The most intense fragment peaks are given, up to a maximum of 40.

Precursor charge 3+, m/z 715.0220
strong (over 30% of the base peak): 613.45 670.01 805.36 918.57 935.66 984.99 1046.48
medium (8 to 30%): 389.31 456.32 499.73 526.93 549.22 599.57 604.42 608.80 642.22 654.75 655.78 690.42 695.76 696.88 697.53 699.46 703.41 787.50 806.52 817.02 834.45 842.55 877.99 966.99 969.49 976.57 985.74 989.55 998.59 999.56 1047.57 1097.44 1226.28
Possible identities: {"KDEIGVEGAVVGALDDDADVR": "high, 99%"}
Modified residues: none
Precursor error: +0.1 ppm
Cleavages seen: 11 of 20
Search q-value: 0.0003
Measured neutral mass: 2142.044 Da
Order not fixed by the main ion series: K1-V6, E7-V10
Fragment ions: y3+ at 389.31, b10++ at 499.73, b11++ at 549.22, b13-H2O++ at 604.42, b13++ at 613.45, b6+ at 642.22, b14++ at 670.01, y6+ at 690.42, y7+ at 805.36, y7+ 13C at 806.52, b17++ at 842.55, b18++ at 877.99, y8+ at 918.57, b19++ at 935.66, b20++ at 984.99, y9+ at 989.55, b10+ at 998.59, b10+ 13C at 999.56, y10+ at 1046.48, y10+ 13C at 1047.57, b11+ at 1097.44

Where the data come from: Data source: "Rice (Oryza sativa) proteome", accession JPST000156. Species of origin: Oryza sativa. Conditions of this sample: material: undifferentiated cultured cells; extract: tryptic digest. Protease: trypsin. Instrument = LTQ Orbitrap. Fragment masses are of low resolution, good to about 0.5 m/z.